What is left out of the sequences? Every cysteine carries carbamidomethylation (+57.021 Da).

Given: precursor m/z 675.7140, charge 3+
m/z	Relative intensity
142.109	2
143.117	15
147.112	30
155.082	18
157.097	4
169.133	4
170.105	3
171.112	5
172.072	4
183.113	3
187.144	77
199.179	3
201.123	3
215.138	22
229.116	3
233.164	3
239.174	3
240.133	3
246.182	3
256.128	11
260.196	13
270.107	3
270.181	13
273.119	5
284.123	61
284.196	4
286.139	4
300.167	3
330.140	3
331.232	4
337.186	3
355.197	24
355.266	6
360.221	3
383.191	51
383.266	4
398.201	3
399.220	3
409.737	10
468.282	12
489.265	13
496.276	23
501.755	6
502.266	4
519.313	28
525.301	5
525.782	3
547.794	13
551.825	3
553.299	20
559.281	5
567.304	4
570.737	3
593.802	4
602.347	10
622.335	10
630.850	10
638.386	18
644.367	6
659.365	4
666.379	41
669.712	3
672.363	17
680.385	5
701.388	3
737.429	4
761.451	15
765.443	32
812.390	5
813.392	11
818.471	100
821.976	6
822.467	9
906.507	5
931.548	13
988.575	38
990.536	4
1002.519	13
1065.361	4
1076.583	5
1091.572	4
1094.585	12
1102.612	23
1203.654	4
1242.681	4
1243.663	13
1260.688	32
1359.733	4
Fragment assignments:
143.117 → int LG-CO
147.112 → y1
155.082 → b2
157.097 → int VG
171.112 → int LG
172.072 → int NG
201.123 → int EV-CO
229.116 → int EV
256.128 → a3
260.196 → y2
270.181 → int VLG
273.119 → int GTN
284.123 → b3
284.196 → int LGL
286.139 → int GEV
300.167 → int GK[+114.0429]
330.140 → int GTNG
331.232 → y3
355.197 → a4
383.191 → b4
383.266 → int VLGL
399.220 → int GEVL
409.737 → y7++
468.282 → a5
496.276 → b5
519.313 → y5
525.301 → a6
553.299 → b6
602.347 → y11++
622.335 → y12-NH3++
630.850 → y12++
638.386 → a7
666.379 → b7
669.712 → prec-H2O+++
680.385 → y13++
761.451 → y6
765.443 → b8
818.471 → y7
821.976 → y16++
822.467 → b9
931.548 → y8
988.575 → y9
1076.583 → b12-H2O
1094.585 → b12
1102.612 → y10
1203.654 → y11
1242.681 → y12-H2O
1243.663 → y12-NH3
1260.688 → y12
1359.733 → y13
Candidate: PGEVLGLVGTNGIGK[+114.0429]STALK - 0.99
Modified residues: a diglycine remnant of ubiquitin on K15 | Elemental formula: C88H153N25O29 | Monoisotopic mass: 2024.1266 Da | Precursor error: -3.2 ppm | Backbone bonds with an ion: 17 of 19 | Protein match: ATP-binding cassette sub-family E member 1 (Abce1, P61222) | Protein positions: 102-121

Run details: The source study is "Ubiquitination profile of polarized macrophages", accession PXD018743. The analysed material came from Mus musculus. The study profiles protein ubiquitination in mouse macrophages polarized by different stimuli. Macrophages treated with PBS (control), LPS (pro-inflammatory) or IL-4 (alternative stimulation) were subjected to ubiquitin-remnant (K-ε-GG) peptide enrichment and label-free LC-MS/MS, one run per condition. Experimental condition: material: macrophages; treatment: interleukin-4; extract: K-ε-GG ubiquitin remnant peptide enrichment. Proteolytic enzyme: trypsin. Spectra from Q Exactive, fragmentation method HCD.